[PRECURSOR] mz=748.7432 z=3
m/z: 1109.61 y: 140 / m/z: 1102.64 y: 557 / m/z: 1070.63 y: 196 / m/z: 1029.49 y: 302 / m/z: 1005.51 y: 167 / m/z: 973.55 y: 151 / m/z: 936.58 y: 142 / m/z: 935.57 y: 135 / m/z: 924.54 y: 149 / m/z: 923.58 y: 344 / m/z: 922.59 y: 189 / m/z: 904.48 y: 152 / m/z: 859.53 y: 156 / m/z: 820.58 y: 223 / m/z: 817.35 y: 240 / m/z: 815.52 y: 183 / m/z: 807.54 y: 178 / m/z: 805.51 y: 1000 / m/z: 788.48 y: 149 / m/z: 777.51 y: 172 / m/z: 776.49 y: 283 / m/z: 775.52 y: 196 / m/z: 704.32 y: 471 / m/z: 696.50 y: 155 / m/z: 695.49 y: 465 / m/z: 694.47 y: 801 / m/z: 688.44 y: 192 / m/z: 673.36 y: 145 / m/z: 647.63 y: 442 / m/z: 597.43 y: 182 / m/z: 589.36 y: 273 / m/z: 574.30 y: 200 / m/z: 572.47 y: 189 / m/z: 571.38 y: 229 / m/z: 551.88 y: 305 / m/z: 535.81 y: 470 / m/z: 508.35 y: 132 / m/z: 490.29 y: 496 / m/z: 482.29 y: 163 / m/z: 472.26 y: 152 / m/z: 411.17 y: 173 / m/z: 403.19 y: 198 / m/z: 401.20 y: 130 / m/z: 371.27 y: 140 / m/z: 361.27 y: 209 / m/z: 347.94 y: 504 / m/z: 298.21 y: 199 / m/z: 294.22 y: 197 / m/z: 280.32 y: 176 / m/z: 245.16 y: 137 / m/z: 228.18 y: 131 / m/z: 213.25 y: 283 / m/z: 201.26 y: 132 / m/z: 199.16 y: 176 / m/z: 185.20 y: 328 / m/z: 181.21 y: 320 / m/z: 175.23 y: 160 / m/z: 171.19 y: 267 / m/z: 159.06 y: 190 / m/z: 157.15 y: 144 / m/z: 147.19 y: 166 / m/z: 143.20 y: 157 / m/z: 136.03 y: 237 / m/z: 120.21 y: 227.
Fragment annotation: 147.19 (y1 +K), 508.35 (y4 +LFT), 805.51 (y7 +PAE), 904.48 (y8 +V), 1005.51 (y9 +T), 1102.64 (y10 +P), 551.88 (y10^2), 213.25 (b2 +VL), 815.52 (b8), 1029.49 (b10 +VD), 788.48 (y7-NH3), 185.20 (a2), 298.21 (a3), 120.21 (imm(F))
Putative IDs:
  VLLPM[+15.9949]SSAVDIPTVPAELFTK [probable]
Formula: C103H170N22O31S | Backbone bonds with an ion: 9 of 20 | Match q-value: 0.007 | Neutral mass: 2243.208 Da | Order taken from the database: V1-L2, L3-A8, V9-D10, P15-E17, L18-T20

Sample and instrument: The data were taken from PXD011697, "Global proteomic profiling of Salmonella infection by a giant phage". Sample conditions: organism: Salmonella enterica serovar Typhimurium; material: cells; medium: M9CA medium with glucose. Proteolytic enzyme: trypsin. Spectra from Orbitrap Fusion Lumos. Fragment tolerance: 0.5 m/z.